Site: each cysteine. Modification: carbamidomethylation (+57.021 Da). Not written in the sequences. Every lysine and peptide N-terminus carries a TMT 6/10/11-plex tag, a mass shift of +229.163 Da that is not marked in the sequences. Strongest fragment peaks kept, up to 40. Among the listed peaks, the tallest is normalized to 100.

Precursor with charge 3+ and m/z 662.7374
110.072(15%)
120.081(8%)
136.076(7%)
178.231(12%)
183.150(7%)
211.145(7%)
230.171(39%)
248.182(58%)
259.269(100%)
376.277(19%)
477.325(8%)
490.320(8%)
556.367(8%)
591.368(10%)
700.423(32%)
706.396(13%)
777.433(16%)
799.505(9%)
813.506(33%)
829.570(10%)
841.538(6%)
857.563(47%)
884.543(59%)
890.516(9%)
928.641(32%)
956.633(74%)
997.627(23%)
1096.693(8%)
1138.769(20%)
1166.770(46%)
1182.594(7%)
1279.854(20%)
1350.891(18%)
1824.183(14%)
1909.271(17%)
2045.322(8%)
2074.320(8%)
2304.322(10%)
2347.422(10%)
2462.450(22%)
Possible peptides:
#1 LNVSGLALVIAN[Deamidated]TNK: 99%
Mods: deamidation on N12 | Monoisotopic mass: 1985.1927 Da | Intensity explained: 32% | Cleavages seen: 11 of 14 | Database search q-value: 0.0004 | Source protein: Galactokinase (galK, P39574) | Location: 201-215 | Taxon: Bacillus subtilis | Residues the ladder does not order: L1-V3, S4-G5
Annotation: 884.543: b7; 230.171: whole tag; 813.506: b6; 700.423: b5; 997.627: b8; 376.277: y1; 777.433: y5; 706.396: y4; 591.368: y3; 890.516: y6; 490.320: y2; 556.367: b3; 1096.693: b9

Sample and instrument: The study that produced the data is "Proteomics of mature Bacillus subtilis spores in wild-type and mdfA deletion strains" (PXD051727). Biological source: Bacillus subtilis PY79. Enzymatic digestion was performed using trypsin. The peptides were measured on Orbitrap Fusion.